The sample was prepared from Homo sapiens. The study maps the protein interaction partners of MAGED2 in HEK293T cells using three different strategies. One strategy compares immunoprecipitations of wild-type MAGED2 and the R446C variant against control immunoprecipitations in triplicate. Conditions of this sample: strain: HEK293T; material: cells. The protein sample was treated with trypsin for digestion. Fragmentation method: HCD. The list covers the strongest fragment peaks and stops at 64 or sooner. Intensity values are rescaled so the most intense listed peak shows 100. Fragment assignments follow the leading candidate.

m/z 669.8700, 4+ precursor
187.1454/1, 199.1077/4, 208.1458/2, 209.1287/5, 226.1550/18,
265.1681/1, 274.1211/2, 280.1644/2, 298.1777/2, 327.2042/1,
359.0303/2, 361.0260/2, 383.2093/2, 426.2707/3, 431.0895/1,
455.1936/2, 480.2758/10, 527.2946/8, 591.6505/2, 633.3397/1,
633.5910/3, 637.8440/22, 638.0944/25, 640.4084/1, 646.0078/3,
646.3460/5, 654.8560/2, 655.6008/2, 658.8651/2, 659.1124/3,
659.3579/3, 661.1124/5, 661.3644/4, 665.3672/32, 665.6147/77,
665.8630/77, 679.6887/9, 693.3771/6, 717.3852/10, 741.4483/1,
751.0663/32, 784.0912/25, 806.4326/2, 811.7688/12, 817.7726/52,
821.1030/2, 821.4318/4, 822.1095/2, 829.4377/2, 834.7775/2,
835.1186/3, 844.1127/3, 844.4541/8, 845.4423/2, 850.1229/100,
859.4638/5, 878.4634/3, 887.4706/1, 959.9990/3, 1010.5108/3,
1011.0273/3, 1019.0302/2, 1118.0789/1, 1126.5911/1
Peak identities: y5 (527.29) | y8++ +IYR (480.28) | y12++ (693.38) | y16+++ (591.65) | y17+++ +Y (646.01) | y18++ +T (1019.03) | y18+++ (679.69) | y20+++ +TL (751.07) | y21+++ +V (784.09) | y22+++ +T (817.77) | y23+++ +P (850.12) | b2 +KP (226.16) | b3 +T (327.20) | b4 +V (426.27) | b6 +TL (640.41) | b7 +T (741.45) | b12++ (646.35) | b16++ (859.46) | b18+++ +IY (665.37) | b19+++ +R (717.39) | b23+++ (834.78) | y7-NH3 (829.44) | y14-NH3++ (806.43) | y16-NH3++ (878.46) | y17-NH3++ (960.00) | y18-NH3++ (1010.51) | b2-H2O (208.15) | b2-NH3 (209.13) | b12-NH3++ (637.84) | parent-NH3++++ (665.61) | int PT (199.11) | int PTV-H2O (280.16) | int PTV (298.18) | parent-NH3++++ isotope (665.86) | b23+++ isotope (835.12)
First choice: KPTVTLTYGSSRPSIEIYRPPASR
Conf.: 99%
Modifications: none | Calculated mass: 2675.4395 Da | Bonds covered: 12 of 23 | Precursor neutral mass: 2675.451 Da | Residues the ladder does not order: T5-L6, G9-R12, P13-E16, I17-Y18, P20-S23